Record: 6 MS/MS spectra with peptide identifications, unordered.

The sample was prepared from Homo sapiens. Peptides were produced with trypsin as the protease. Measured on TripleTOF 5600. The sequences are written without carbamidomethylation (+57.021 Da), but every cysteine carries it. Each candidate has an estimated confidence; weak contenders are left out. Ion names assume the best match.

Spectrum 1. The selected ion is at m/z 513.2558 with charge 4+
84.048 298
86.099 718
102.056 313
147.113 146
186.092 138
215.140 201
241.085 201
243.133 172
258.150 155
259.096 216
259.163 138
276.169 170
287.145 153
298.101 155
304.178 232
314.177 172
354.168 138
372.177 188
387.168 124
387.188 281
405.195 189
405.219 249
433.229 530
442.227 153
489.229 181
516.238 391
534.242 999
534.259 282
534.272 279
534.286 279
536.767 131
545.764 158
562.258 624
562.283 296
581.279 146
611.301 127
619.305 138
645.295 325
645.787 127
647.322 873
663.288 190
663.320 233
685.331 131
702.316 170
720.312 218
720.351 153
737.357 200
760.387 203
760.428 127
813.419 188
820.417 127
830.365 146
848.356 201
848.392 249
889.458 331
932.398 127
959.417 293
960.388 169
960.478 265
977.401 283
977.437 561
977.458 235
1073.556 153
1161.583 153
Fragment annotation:
y1: 147.113
y3: 405.195
y4: 534.242
y5: 647.322
y7: 889.458
y8: 960.478
y9: 1073.556
b2: 304.178
b4: 562.258
b5: 663.320
b7: 848.392
b8: 977.437
b8++: 489.229
b9++: 545.764
b10++: 581.279
y2-H2O: 258.150
y3-H2O: 387.188
y4-H2O: 516.238
b2-NH3: 287.145
b5-H2O: 645.295
b6-H2O: 702.316
b7-H2O: 830.365
b8-H2O: 959.417
b8-NH3: 960.388
b9-H2O++: 536.767
a3: 405.219
a4: 534.272
internal-EL-CO: 215.140
internal-EL: 243.133
internal-LEE-H2O: 354.168
internal-LEE: 372.177
imm(L/I): 86.099
imm(E): 102.056
Call: RFEETGQELAELLEEEK
Confidence: 99%
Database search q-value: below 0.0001 | Protein: ADP-ribosylation factor-like protein 3 (ARL3, P36405) | Order not shown by the fragments: R1-F2, G6-Q7, E11-L12

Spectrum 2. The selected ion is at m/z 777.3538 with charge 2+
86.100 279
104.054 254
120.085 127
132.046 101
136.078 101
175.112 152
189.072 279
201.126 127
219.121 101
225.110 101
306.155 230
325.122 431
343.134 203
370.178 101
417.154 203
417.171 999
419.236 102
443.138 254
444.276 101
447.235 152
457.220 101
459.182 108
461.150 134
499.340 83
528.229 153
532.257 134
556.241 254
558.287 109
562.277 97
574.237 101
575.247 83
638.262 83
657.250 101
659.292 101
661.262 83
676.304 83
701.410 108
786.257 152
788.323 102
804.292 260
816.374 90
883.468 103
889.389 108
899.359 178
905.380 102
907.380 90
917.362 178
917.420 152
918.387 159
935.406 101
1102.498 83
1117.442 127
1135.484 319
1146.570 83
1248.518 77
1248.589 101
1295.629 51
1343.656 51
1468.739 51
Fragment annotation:
y4: 419.236
b4: 461.150
b5: 574.237
b7: 804.292
b8: 917.362
b10: 1135.484
b4-H2O: 443.138
b8-H2O: 899.359
imm(M): 104.054
Call: ETDDIDDIFALMGV
Confidence: 90%
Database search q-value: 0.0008 | Protein: Nucleolus and neural progenitor protein (NEPRO, Q6NW34) | Order not shown by the fragments: E1-D4, F9-A10, L11-V14

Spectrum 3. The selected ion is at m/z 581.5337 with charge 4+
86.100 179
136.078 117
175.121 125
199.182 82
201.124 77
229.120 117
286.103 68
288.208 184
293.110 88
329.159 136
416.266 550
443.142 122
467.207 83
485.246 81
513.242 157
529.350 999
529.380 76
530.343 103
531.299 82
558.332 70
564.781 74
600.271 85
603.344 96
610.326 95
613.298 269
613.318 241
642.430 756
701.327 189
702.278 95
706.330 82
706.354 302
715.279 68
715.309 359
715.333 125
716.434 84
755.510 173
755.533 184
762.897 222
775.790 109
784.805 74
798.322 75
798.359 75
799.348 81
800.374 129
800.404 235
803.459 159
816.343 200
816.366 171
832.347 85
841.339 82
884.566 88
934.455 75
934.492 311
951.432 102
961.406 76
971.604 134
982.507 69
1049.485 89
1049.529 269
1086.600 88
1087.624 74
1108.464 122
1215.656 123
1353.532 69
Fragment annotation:
y1: 175.121
y2: 288.208
y3: 416.266
y4: 529.350
y5: 642.430
y6: 755.510
y7: 884.566
y8: 971.604
y9: 1086.600
y10: 1215.656
b3: 329.159
b5: 513.242
b6: 600.271
b7: 715.309
b8: 816.343
b10: 1108.464
b14++: 784.805
b15++: 841.339
b8-H2O: 798.322
b9-H2O: 961.406
b14-H2O++: 775.790
b15-H2O++: 832.347
a5: 485.246
imm(Y): 136.078
Call: GRDPSSDTYEEDSELLLQIR
Confidence: 99%
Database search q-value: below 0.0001 | Protein: SUMO-activating enzyme subunit 1 (SAE1, Q9UBE0) | Order not shown by the fragments: G1-D3, P4-S5, Y9-E10

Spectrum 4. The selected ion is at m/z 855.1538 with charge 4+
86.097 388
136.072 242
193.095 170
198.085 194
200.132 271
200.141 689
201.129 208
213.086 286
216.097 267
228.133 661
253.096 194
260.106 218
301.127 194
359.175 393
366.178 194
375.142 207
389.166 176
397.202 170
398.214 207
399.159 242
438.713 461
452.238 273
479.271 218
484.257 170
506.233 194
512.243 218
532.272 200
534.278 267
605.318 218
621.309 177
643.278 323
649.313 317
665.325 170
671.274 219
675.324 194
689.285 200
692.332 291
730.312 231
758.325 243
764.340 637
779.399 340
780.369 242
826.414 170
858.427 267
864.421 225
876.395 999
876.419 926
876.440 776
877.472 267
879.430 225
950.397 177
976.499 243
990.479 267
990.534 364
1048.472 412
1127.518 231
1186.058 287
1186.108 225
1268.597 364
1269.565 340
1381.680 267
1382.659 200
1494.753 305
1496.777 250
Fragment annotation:
y3: 397.202
y4: 534.278
y6: 692.332
y8: 876.419
y8++: 438.713
y10: 1048.472
y21++: 1186.058
b2: 228.133
b3: 359.175
b6: 689.285
y8-H2O: 858.427
b6-H2O: 671.274
a2: 200.141
internal-LHD: 366.178
internal-PSSAHY: 643.278
imm(L/I): 86.097
Call: NLMNTDCVVPDWLHDIILGYGDPSSAHYSK
Confidence: 90%
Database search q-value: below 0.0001 | Protein: RNA helicase aquarius (AQR, O60306) | Order not shown by the fragments: N1-L2, N4-D6, C7-V9, P10-Y20, G21-D22, P23-S24, S25-A26, Y28-K30

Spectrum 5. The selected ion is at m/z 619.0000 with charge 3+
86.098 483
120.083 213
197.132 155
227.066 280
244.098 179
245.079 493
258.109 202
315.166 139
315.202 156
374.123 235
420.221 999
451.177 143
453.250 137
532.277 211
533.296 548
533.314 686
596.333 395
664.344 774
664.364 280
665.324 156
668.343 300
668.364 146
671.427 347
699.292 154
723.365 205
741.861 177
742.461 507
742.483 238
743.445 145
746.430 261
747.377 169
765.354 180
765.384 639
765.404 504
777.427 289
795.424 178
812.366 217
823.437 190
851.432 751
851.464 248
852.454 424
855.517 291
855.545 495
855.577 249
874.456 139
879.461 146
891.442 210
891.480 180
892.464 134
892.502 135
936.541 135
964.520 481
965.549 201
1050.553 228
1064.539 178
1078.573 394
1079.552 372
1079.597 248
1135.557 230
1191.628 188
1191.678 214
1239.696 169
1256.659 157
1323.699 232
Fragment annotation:
y4: 420.221
y5: 533.296
y6: 664.344
y7: 777.427
y8: 891.480
b7: 723.365
b9: 851.432
b10: 964.520
b11: 1078.573
b12: 1191.628
b12++: 596.333
y8-NH3: 874.456
a2: 197.132
a9: 823.437
imm(L/I): 86.098
Call: [Gln->pyro-Glu]-QISRPSAAGINLMIGSTR
Confidence: 90%
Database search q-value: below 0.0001 | Protein: ATP-dependent RNA helicase A (DHX9, Q08211) | Order not shown by the fragments: Q1-A7, A8-G9, G15-R18

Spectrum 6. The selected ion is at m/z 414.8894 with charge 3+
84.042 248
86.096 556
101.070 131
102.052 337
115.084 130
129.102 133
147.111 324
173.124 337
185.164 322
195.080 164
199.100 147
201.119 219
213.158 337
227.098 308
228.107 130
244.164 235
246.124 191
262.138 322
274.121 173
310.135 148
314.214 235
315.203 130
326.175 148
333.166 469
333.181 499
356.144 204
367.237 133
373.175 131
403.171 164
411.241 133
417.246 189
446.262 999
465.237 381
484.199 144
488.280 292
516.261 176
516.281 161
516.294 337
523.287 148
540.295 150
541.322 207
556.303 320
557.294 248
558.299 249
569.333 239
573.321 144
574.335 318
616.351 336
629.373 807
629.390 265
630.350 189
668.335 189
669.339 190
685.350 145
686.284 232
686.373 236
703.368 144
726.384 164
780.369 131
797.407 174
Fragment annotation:
y1: 147.111
y2: 262.138
y3: 333.181
y4: 446.262
y6: 703.368
y8++: 465.237
b2: 213.158
b5: 540.295
b6: 669.339
b7: 797.407
y1-H2O: 129.102
y5-H2O: 556.303
y5-NH3: 557.294
y6-H2O: 685.350
b7-NH3: 780.369
a2: 185.164
internal-PEE: 356.144
imm(L/I): 86.096
imm(Q): 101.070
Call: VLTPEEQLADK
Confidence: 99%
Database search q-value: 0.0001 | Protein: Eukaryotic translation initiation factor 3 subunit J (EIF3J, O75822) | Order not shown by the fragments: V1-L2, P4-E5